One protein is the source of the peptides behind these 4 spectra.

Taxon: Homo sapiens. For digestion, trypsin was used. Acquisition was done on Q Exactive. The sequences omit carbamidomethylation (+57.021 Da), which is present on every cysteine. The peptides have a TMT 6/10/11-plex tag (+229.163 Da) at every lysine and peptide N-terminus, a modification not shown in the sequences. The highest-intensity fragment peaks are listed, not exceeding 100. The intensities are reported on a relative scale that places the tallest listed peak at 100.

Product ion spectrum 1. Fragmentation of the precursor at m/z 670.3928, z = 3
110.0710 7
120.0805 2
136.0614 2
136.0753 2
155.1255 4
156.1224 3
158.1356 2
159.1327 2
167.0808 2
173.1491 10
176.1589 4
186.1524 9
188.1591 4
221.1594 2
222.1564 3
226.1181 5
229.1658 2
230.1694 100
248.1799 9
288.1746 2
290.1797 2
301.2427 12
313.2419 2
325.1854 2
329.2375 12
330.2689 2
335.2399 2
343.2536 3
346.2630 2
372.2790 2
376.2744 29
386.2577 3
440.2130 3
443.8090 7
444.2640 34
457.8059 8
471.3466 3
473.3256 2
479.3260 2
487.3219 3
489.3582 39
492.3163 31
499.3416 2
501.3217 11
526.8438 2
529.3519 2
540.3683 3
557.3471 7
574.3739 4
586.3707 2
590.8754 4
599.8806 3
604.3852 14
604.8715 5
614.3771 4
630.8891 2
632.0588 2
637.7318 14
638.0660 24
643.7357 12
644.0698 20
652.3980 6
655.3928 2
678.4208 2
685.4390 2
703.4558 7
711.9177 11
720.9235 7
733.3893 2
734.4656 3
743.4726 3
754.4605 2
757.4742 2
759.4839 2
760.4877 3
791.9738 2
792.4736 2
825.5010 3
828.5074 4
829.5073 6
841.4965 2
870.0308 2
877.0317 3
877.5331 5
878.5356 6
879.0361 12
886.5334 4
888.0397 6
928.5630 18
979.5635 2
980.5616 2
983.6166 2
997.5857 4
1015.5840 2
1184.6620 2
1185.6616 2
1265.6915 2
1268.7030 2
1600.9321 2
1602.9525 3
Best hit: VDLKS(ph)PQVDIK
P(correct): 0.99
Fragment matches:
230.17 intact tag
301.24 a1
325.19 internal-PQV
329.24 b1
376.27 y1
440.21 internal-PQVD
444.26 b2
457.81 b4²⁺
471.35 y2-H2O
489.36 y2
492.32 b5-H3PO4²⁺
529.35 a3
557.35 b3
586.37 y3-H2O
604.39 y3
604.87 b7-H3PO4²⁺
637.73 precursor-H3PO4³⁺
638.07 precursor-H3PO4³⁺ isotope
685.44 y4-H2O
703.46 y4
711.92 b9-H3PO4²⁺
734.47 y9-H3PO4²⁺
791.97 y10-H3PO4²⁺
792.47 y10-H3PO4²⁺ isotope
928.56 y6
983.62 b5-H3PO4
997.59 y7-H3PO4

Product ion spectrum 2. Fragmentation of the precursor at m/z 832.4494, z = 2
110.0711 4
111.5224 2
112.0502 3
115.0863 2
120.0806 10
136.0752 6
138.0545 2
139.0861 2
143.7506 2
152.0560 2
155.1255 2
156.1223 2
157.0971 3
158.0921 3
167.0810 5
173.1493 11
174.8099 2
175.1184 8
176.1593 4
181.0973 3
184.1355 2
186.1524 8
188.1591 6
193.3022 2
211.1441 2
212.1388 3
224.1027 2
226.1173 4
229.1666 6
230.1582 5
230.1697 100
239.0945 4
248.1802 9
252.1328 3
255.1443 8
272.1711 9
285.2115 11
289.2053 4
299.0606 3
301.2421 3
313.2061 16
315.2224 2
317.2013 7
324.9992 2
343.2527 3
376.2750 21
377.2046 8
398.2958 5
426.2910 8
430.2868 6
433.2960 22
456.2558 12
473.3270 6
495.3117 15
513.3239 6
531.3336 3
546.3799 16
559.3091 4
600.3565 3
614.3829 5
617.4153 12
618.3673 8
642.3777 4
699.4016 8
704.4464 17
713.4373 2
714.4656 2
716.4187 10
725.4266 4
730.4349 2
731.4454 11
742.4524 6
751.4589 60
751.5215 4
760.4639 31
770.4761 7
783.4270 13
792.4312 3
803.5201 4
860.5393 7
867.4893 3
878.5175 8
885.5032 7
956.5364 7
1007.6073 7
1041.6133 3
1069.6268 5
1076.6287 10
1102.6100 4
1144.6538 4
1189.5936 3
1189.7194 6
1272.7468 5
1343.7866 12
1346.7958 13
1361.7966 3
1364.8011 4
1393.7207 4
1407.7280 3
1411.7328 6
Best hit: M(ox)LS(ph)FGVSALGK
P(correct): 0.99
Fragment matches:
120.08 immonium F
230.17 intact tag
376.28 y1
377.20 b1
426.29 b2-CH4SO
433.30 y2
546.38 y3
559.31 b3-H3PO4
617.42 y4
704.45 y5
803.52 y6
860.54 y7
1007.61 y8
1076.63 y9-H3PO4
1189.72 y10-H3PO4

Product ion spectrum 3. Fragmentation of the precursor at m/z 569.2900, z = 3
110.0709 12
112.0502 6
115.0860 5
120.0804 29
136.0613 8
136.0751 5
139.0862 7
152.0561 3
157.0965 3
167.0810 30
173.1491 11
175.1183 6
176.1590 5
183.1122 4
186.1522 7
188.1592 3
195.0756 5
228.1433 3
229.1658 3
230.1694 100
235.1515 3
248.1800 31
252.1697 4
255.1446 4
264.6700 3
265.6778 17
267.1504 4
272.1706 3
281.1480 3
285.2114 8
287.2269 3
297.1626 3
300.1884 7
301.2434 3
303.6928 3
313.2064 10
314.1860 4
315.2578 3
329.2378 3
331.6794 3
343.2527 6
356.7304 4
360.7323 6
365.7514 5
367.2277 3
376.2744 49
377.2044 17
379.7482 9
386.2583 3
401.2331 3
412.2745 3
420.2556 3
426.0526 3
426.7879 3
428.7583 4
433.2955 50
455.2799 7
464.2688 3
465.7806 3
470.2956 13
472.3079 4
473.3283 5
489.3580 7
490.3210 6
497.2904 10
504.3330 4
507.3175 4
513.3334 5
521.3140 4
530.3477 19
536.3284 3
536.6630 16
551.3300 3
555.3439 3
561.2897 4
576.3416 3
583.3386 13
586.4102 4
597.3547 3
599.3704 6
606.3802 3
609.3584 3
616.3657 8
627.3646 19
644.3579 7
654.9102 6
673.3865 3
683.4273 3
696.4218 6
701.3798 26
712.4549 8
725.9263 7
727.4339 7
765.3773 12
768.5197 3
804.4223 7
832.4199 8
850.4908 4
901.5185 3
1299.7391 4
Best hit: M(ox)PSFGMLS(ph)PGK
P(correct): 0.90
Fragment matches:
120.08 immonium F
230.17 intact tag
265.68 y3²⁺
300.19 y4-H3PO4²⁺
356.73 y5-H3PO4²⁺
376.27 y1
377.20 b1
433.30 y2
497.29 b3-CH4SO
530.35 y3
561.29 b3
599.37 y4-H3PO4
644.36 b4-CH4SO
701.38 b5-CH4SO
712.45 y5-H3PO4
765.38 b5
832.42 b6-CH4SO

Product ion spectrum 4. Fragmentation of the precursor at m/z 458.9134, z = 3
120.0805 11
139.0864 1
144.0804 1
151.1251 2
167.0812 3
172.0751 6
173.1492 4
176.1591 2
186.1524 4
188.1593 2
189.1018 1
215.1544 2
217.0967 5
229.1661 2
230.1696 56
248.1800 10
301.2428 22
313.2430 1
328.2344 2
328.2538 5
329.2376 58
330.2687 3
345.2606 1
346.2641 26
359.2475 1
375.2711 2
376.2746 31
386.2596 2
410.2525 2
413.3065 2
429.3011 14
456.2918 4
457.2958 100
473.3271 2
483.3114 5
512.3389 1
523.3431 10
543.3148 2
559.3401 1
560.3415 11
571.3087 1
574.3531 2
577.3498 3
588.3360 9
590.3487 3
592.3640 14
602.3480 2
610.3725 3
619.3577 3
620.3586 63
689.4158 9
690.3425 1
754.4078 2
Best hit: VQMPS(ph)FK
P(correct): 0.99
Fragment matches:
120.08 immonium F
230.17 intact tag
301.24 a1
329.24 b1
359.25 y1-NH3
376.27 y1
429.30 a2
457.30 b2
523.34 y2
560.34 a3
571.31 b3-NH3
588.34 b3
592.36 y3-H3PO4
689.42 y4-H3PO4
690.34 y3
754.41 b5-H3PO4

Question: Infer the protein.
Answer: Protein AHNAK2 (AHNAK2, Q8IVF2).